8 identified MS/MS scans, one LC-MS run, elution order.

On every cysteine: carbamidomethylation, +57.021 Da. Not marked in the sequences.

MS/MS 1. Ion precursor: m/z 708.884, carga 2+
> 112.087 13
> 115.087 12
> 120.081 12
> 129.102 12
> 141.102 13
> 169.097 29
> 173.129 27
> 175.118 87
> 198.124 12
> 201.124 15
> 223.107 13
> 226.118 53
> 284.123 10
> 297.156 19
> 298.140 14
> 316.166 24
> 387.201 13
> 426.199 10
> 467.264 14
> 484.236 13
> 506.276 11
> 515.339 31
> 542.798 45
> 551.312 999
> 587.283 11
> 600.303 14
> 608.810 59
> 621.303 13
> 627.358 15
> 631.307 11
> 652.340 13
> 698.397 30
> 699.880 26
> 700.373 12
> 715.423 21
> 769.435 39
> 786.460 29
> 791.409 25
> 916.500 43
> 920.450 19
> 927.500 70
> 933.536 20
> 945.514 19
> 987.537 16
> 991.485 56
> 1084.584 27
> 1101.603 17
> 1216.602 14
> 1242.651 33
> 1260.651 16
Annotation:
* 112.09 = imm R-NH3
* 120.08 = imm F
* 141.10 = int PA-CO
* 169.10 = int PA
* 173.13 = a2+
* 175.12 = y1+
* 201.12 = b2+
* 284.12 = int DPA
* 298.14 = b3-H2O+
* 316.17 = int PAF
* 387.20 = int PAFA
* 467.26 = y8++
* 484.24 = b5+
* 515.34 = y4+
* 542.80 = y10-NH3++
* 551.31 = y10++
* 587.28 = int PAFAAE
* 600.30 = y11-NH3++
* 627.36 = y5-NH3+
* 631.31 = b6+
* 652.34 = y12++
* 698.40 = y6-NH3+
* 699.88 = parent-H2O++
* 700.37 = parent-NH3++
* 715.42 = y6+
* 769.44 = y7-NH3+
* 786.46 = y7+
* 916.50 = y8-NH3+
* 933.54 = y8+
* 987.54 = y9-NH3+
* 1084.58 = y10-NH3+
* 1101.60 = y10+
* 1242.65 = b12+
Plausible peptides:
  LSDPAFAAEALRR 0.99
Modifications: none
Matched intensity: 80%
Measured neutral mass: 1415.753 Da
Likely interfering peptide: TVPQAEGLDAM(ox)LR (2+, m/z 708.86): y4+ 506.28, y5+ 621.30, y7+ 791.41, y8+ 920.45, y9+ 991.49, y11+ 1216.60

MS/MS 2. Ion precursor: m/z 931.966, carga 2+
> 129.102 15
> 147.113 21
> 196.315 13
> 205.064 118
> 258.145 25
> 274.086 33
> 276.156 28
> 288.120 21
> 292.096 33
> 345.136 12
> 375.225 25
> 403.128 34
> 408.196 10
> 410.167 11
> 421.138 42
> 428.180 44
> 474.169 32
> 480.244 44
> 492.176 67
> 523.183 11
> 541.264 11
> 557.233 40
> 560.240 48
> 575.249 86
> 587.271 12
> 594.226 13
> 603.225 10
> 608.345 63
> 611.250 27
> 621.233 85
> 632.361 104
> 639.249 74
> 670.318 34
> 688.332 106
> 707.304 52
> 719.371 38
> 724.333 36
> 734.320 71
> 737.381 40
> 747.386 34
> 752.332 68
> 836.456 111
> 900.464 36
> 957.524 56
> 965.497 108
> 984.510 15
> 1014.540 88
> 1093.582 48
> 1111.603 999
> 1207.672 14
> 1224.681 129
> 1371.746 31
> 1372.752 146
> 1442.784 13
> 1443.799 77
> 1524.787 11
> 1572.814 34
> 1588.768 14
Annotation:
* 129.10 = y1-H2O+
* 147.11 = y1+
* 205.06 = b2+
* 258.15 = y2-H2O+
* 274.09 = b3-H2O+
* 276.16 = y2+
* 288.12 = int SEA
* 292.10 = b3+
* 375.23 = y3+
* 403.13 = b4-H2O+
* 421.14 = b4+
* 428.18 = b5-CH4SO+
* 474.17 = b5-H2O+
* 480.24 = int PGPID
* 492.18 = b5+
* 575.25 = b6-CH4SO+
* 611.25 = a6+
* 621.23 = b6-H2O+
* 632.36 = y5+
* 639.25 = b6+
* 688.33 = b7-CH4SO+
* 724.33 = a7+
* 734.32 = b7-H2O+
* 747.39 = y6+
* 752.33 = b7+
* 957.52 = y8+
* 1014.54 = y9+
* 1093.58 = y10-H2O+
* 1111.60 = y10+
* 1207.67 = y11-NH3+
* 1224.68 = y11+
* 1371.75 = y12+
* 1442.78 = y13+
Plausible peptides:
  M(ox)GSEAFLPGPIDKEVEK 0.99
Modifications: oxidation on M1
Matched intensity: 73%
Measured neutral mass: 1861.917 Da

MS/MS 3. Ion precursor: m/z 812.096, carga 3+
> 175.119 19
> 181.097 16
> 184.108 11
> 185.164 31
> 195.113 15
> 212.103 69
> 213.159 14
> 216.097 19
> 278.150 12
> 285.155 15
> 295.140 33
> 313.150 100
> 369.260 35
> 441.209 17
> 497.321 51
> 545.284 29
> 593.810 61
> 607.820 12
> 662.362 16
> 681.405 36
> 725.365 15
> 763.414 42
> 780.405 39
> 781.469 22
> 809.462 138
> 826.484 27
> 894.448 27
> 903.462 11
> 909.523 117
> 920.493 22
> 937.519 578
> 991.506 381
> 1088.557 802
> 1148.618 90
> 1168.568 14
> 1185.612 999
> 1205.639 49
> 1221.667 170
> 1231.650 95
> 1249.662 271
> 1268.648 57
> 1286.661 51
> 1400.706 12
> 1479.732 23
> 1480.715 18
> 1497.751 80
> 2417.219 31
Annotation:
* 175.12 = y1+
* 184.11 = int PN-CO
* 185.16 = a2+
* 195.11 = int PP
* 212.10 = int PN
* 213.16 = b2+
* 216.10 = int SQ
* 295.14 = int QPS-H2O
* 313.15 = int QPS
* 369.26 = b3+
* 441.21 = int QPSQ
* 497.32 = b4+
* 662.36 = y5+
* 681.41 = b6+
* 763.41 = y6+
* 781.47 = a7+
* 809.46 = b7+
* 894.45 = y7+
* 909.52 = a8+
* 920.49 = b8-NH3+
* 937.52 = b8+
* 991.51 = y8+
* 1088.56 = y9+
* 1148.62 = b10+
* 1185.61 = y10+
* 1221.67 = a11+
* 1231.65 = b11-H2O+
* 1249.66 = b11+
* 1268.65 = y11-H2O+
* 1286.66 = y11+
* 1400.71 = y12+
* 1479.73 = y13-H2O+
* 1480.72 = y13-NH3+
* 1497.75 = y13+
Plausible peptides:
  VLRQPSQQPNTPPPMTCLITR 0.99
Modifications: only the fixed ones
Matched intensity: 93%
Measured neutral mass: 2433.266 Da

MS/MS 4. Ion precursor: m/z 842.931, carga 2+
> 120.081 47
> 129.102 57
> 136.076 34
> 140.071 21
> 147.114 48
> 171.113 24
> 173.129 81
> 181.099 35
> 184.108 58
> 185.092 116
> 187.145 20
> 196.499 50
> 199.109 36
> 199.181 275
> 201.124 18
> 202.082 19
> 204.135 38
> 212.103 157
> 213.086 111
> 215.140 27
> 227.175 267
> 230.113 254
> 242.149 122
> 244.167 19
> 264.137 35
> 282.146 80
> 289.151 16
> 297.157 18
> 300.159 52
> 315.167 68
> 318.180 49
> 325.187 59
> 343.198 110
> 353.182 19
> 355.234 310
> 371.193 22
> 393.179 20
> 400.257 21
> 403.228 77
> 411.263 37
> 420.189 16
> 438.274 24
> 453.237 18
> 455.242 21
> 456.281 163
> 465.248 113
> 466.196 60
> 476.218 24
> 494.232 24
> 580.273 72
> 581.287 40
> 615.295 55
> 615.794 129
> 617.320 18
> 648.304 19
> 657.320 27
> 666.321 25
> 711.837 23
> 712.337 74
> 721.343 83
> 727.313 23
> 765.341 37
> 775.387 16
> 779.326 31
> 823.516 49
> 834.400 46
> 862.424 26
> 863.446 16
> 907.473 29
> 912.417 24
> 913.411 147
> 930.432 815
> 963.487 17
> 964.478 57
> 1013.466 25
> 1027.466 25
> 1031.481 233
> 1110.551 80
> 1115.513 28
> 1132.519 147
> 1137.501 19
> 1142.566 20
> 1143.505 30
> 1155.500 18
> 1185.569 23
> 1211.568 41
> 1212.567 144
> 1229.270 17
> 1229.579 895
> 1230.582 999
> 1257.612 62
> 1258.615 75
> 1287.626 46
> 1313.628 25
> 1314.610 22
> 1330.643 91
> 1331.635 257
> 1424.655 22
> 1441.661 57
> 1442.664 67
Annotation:
* 120.08 = imm F
* 129.10 = y1-H2O+
* 147.11 = y1+
* 173.13 = a2+
* 201.12 = b2+
* 244.17 = y2+
* 297.16 = b3-H2O+
* 315.17 = b3+
* 617.32 = y6+
* 775.39 = y8+
* 862.42 = y9+
* 963.49 = y10+
* 1110.55 = y11+
* 1257.61 = y12+
* 1258.62 = y12+ isotope
* 1313.63 = b13+
* 1424.66 = b14-NH3+
Plausible peptides:
  ISNIFFTSGTSASQPK 0.90
Modifications: none
Matched intensity: 8%
Measured neutral mass: 1683.847 Da

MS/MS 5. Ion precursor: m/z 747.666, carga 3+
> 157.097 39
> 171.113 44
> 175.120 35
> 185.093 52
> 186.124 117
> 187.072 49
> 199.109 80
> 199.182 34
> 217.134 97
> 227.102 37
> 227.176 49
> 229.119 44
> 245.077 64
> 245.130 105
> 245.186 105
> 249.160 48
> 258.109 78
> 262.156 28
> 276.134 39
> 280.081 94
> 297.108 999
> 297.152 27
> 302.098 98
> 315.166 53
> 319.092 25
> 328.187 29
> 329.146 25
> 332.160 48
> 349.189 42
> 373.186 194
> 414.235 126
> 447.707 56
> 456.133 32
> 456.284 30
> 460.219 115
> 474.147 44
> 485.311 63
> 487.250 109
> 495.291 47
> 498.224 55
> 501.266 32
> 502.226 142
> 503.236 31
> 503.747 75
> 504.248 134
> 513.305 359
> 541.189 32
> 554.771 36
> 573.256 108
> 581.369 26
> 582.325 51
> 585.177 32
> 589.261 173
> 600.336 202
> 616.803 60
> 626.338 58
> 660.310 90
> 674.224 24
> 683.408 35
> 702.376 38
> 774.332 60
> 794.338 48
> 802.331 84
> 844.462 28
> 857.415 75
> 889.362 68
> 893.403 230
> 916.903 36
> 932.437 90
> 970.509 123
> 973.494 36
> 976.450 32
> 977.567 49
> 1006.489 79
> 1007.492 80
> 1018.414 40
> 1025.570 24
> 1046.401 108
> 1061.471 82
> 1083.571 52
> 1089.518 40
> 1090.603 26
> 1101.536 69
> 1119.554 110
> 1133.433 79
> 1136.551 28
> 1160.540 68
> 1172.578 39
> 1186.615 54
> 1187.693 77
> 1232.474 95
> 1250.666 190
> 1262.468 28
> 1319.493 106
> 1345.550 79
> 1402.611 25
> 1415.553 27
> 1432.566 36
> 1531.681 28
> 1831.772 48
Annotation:
* 186.12 = b2+
* 199.11 = b4-NH3++
* 258.11 = int EAG
* 297.11 = y2+
* 297.15 = b3-H2O+
* 302.10 = int GDE
* 315.17 = b3+
* 328.19 = int EVV
* 329.15 = int QEA
* 332.16 = int SPF
* 373.19 = int PFQ
* 414.24 = b4+
* 456.28 = int KEVV
* 460.22 = int SPFQ
* 485.31 = a5+
* 495.29 = b5-H2O+
* 502.23 = int PFQE
* 513.31 = b5+
* 582.33 = b6-H2O+
* 600.34 = b6+
* 844.46 = b8+
* 1172.58 = b11+
* 1831.77 = b18+
Plausible peptides:
  GKEVVSPFQEAGGDEDEGLYD 0.98
Modifications: none
Matched intensity: 38%
Measured neutral mass: 2239.976 Da

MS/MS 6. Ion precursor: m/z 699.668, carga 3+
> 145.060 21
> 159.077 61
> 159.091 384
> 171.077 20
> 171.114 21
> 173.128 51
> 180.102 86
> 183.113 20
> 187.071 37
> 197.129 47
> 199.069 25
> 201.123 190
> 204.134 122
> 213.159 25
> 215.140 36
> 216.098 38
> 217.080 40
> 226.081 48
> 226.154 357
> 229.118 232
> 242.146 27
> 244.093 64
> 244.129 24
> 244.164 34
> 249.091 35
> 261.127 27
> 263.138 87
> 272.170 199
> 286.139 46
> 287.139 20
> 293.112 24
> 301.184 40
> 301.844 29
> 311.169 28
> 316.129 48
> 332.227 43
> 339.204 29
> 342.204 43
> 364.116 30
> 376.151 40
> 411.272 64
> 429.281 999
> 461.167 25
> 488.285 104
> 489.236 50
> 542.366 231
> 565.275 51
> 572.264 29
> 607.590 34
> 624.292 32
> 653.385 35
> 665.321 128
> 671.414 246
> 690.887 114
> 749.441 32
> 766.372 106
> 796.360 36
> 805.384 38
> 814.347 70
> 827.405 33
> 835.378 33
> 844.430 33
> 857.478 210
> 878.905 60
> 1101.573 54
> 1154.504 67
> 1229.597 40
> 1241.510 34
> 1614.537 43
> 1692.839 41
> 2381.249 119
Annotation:
* 159.09 = imm W
* 199.07 = int TD-H2O
* 201.12 = a2+
* 204.13 = y2+
* 215.14 = y4++
* 216.10 = int EN-CO
* 217.08 = int TD
* 226.08 = int EN-H2O
* 226.15 = int PK
* 229.12 = b2+
* 244.09 = int EN
* 249.09 = int M(ox)T
* 261.13 = int IM(ox)
* 293.11 = int YE
* 316.13 = int EW
* 332.23 = y3+
* 342.20 = b3+
* 364.12 = int M(ox)TD
* 376.15 = int DIM(ox)
* 411.27 = y4-H2O+
* 429.28 = y4+
* 489.24 = b4+
* 542.37 = y5+
* 572.26 = b5-H2O+
* 653.39 = y6-H2O+
* 671.41 = y6+
* 796.36 = y13-NH3++
* 857.48 = y7+
* 1229.60 = y10+
Plausible peptides:
  IDIM(ox)TDYENEWEIPKGK 0.99
Modifications: oxidation on M4
Matched intensity: 63%
Measured neutral mass: 2095.982 Da

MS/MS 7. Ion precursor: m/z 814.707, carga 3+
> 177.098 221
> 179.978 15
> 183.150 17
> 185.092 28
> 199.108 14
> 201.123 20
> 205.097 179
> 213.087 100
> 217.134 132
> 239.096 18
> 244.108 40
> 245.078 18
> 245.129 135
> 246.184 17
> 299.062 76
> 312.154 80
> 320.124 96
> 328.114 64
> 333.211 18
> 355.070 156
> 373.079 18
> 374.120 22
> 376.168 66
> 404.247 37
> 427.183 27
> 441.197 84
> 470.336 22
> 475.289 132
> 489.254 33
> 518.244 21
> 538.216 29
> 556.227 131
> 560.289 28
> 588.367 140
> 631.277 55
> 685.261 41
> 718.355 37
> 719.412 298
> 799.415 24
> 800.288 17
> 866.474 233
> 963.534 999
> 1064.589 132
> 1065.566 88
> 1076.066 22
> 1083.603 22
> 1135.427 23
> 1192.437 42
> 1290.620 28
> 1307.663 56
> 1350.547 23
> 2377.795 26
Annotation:
* 185.09 = int DP-CO
* 199.11 = int TP
* 205.10 = b2+
* 213.09 = int DP
* 217.13 = int PF-CO
* 244.11 = int GW
* 245.08 = int ED
* 245.13 = int PF
* 246.18 = y2+
* 312.15 = int PDV
* 320.12 = b3+
* 328.11 = int DPD
* 333.21 = y3+
* 374.12 = int EDE
* 376.17 = int PFM
* 404.25 = y4+
* 427.18 = int DPDV
* 441.20 = int PDVE
* 475.29 = y5+
* 489.25 = int PFMI
* 556.23 = int PDVED
* 560.29 = int PFMIA
* 588.37 = y6+
* 631.28 = b6+
* 719.41 = y7+
* 866.47 = y8+
* 963.53 = y9+
* 1064.59 = y10+
* 1135.43 = b10+
* 1192.44 = b11+
* 1307.66 = y12+
Plausible peptides:
  GFDPDVEDEMGWTPFMIAASVK 0.99
Modifications: none
Matched intensity: 79%
Measured neutral mass: 2441.099 Da

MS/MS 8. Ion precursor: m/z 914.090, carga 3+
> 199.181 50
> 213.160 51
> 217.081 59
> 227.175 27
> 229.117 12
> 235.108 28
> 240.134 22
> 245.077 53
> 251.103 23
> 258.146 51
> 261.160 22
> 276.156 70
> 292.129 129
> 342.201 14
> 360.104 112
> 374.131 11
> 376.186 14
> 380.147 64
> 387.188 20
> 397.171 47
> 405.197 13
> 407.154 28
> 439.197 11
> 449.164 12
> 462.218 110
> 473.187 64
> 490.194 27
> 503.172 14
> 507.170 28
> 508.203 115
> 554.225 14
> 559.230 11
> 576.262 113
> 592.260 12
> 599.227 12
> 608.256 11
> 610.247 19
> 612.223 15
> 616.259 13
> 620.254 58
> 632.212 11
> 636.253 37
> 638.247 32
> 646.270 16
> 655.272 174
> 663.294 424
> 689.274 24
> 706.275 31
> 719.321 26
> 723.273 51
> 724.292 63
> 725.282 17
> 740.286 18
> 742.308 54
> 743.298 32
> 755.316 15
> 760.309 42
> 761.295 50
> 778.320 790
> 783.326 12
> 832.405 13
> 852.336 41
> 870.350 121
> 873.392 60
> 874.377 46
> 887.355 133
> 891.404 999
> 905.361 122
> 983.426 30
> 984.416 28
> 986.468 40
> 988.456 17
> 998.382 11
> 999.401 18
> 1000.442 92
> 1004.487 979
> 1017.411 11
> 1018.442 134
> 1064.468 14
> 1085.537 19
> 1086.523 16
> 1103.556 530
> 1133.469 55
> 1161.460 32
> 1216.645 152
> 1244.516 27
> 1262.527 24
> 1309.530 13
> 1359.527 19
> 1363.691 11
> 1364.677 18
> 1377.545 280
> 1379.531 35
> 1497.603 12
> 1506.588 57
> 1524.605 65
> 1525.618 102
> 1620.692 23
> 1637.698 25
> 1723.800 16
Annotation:
* 199.18 = int LI-CO
* 213.16 = int LV
* 217.08 = b2+
* 227.18 = int LI
* 229.12 = int ID
* 235.11 = int FS
* 245.08 = int DE
* 251.10 = int SY
* 258.15 = y2-H2O+
* 261.16 = int FL
* 276.16 = y2+
* 292.13 = int YQ
* 342.20 = int LID
* 360.10 = int DED
* 374.13 = int DSNG
* 376.19 = int DFL
* 380.15 = b3+
* 387.19 = y3-H2O+
* 405.20 = y3+
* 407.15 = int DYQ
* 439.20 = int YQF
* 462.22 = y4+
* 473.19 = int IDED
* 490.19 = b4-H2O+
* 507.17 = int DEDF
* 508.20 = b4+
* 554.23 = int DYQF
* 559.23 = y5-NH3+
* 576.26 = y5+
* 638.25 = b5-NH3+
* 646.27 = y6-NH3+
* 655.27 = b5+
* 663.29 = y6+
* 724.29 = b6-H2O+
* 725.28 = b6-NH3+
* 742.31 = b6+
* 760.31 = y7-H2O+
* 761.30 = y7-NH3+
* 778.32 = y7+
* 873.39 = y8-H2O+
* 874.38 = y8-NH3+
* 887.36 = b7-H2O+
* 891.40 = y8+
* 905.36 = b7+
* 986.47 = y9-H2O+
* 1000.44 = b8-H2O+
* 1004.49 = y9+
* 1018.44 = b8+
* 1085.54 = y10-H2O+
* 1086.52 = y10-NH3+
* 1103.56 = y10+
* 1133.47 = b9+
* 1216.65 = y11+
* 1244.52 = b10-H2O+
* 1262.53 = b10+
* 1359.53 = b11-H2O+
* 1377.55 = b11+
* 1524.61 = b12+
* 1525.62 = b12+ isotope
* 1637.70 = b13+
Plausible peptides:
  TDYQFSYIDEDFLVLIDSNGEEK 0.99
Modifications: none
Matched intensity: 87%
Measured neutral mass: 2739.248 Da

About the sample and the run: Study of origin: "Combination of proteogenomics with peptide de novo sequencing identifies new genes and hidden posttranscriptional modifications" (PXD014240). The analysed material came from Sordaria macrospora. The sample: strain: R19027 (wild type); genotype: wild type; genome: PRJNA391581; material: mycelium; time: 7 days; medium: BMM liquid medium; method: trypsin digestion, pH 8. Digestion enzyme: trypsin.